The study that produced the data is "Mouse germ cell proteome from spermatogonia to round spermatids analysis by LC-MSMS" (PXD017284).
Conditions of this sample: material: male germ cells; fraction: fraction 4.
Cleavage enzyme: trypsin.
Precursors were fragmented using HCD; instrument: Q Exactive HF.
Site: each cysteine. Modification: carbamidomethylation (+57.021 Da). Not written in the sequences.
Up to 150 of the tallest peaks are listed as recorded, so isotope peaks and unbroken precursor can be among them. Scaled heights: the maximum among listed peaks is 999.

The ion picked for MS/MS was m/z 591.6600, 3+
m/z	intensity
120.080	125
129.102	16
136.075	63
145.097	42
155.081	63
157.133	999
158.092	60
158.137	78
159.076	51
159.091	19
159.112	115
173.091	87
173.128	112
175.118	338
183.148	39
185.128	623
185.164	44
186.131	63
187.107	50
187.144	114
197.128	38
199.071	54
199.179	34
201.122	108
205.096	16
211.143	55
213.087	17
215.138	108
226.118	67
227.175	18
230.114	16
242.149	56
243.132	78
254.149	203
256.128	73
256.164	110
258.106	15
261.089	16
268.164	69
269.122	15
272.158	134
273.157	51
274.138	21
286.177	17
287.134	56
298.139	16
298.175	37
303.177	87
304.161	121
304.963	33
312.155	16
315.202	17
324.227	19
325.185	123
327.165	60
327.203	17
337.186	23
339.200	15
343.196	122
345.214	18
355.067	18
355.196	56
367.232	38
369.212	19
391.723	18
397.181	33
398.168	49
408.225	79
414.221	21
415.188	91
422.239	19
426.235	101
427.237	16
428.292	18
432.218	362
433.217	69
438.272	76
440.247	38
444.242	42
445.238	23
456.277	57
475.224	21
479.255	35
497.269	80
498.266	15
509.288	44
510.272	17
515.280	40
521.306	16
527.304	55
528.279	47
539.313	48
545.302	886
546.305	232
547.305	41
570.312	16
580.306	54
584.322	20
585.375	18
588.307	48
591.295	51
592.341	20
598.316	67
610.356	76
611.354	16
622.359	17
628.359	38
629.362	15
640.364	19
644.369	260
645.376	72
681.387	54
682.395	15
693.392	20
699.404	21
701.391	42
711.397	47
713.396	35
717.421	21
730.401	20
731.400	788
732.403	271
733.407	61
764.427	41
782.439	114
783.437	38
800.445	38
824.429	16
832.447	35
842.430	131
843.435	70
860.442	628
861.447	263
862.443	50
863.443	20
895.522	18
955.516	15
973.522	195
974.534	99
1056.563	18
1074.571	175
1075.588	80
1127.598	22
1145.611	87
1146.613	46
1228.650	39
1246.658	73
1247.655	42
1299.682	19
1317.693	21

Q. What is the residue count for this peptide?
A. Length: 17 residues.

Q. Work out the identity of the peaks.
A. 175.118 is y1 +R; 304.161 is y2 +E; 432.218 is y3 +Q; 545.302 is y4 +I; 273.157 is y4^2+; 644.369 is y5 +V; 731.400 is y6 +S; 860.442 is y7 +E; 973.522 is y8 +L; 1074.571 is y9 +T; 1145.611 is y10 +A; 1246.658 is y11 +T; 1317.693 is y12 +A; 185.128 is b2 +AL; 256.164 is b3 +A; 343.196 is b4 +S; 456.277 is b5 +L; 628.359 is b7 +AT; 699.404 is b8 +A; 800.445 is b9 +T; 158.092 is y1-NH3; 287.134 is y2-NH3; 415.188 is y3-NH3; 528.279 is y4-NH3; 713.396 is y6-H2O; 842.430 is y7-H2O; 955.516 is y8-H2O; 1056.563 is y9-H2O; 1127.598 is y10-H2O; 1228.650 is y11-H2O; 1299.682 is y12-H2O; 325.185 is b4-H2O; 438.272 is b5-H2O; 610.356 is b7-H2O; 681.387 is b8-H2O; 782.439 is b9-H2O; 895.522 is b10-H2O; 157.133 is a2; 315.202 is a4; 145.097 is AT-CO internal; 155.081 is AT-H2O internal; 159.076 is AS internal; 159.112 is SV-CO internal; 173.091 is AT internal; 173.128 is SL-CO internal; 187.107 is SV internal; 187.144 is TL-CO internal; 197.128 is TL-H2O internal; 201.122 is SL internal; 215.138 is TL internal; 230.114 is QE-CO internal; 242.149 is IQ internal; 243.132 is LE internal; 254.149 is LAS-H2O internal; 256.128 is TAT-H2O internal; 258.106 is QE internal; 268.164 is LAT-H2O internal; 272.158 is LAS internal; 274.138 is TAT internal; 286.177 is LAT internal; 158.137 is a2 iso1; 186.131 is b2 iso1; 433.217 is y3 iso1; 546.305 is y4 iso1; 547.305 is y4 iso2; 611.354 is b7-H2O iso1; 629.362 is b7 iso1; 645.376 is y5 iso1; 682.395 is b8-H2O iso1; 732.403 is y6 iso1; 733.407 is y6 iso2; 783.437 is b9-H2O iso1; 843.435 is y7-H2O iso1; 861.447 is y7 iso1; 862.443 is y7 iso2; 863.443 is y7 iso3; 974.534 is y8 iso1; 1146.613 is y10 iso1; 1247.655 is y11 iso1

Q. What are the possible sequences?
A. ALASLATATLESVIQER (99%)

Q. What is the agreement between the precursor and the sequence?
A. That is an error of -5.5 ppm, since the calculated m/z is 591.6633.

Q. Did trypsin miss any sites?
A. No.

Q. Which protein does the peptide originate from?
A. DNA-directed RNA polymerase III subunit RPC3 (Polr3c, Q9D483), residues 340 to 356.

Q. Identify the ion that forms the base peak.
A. The ion a2 gives the peak at m/z 157.133; it corresponds to the first 2 residues (AL), charge 1+, minus CO.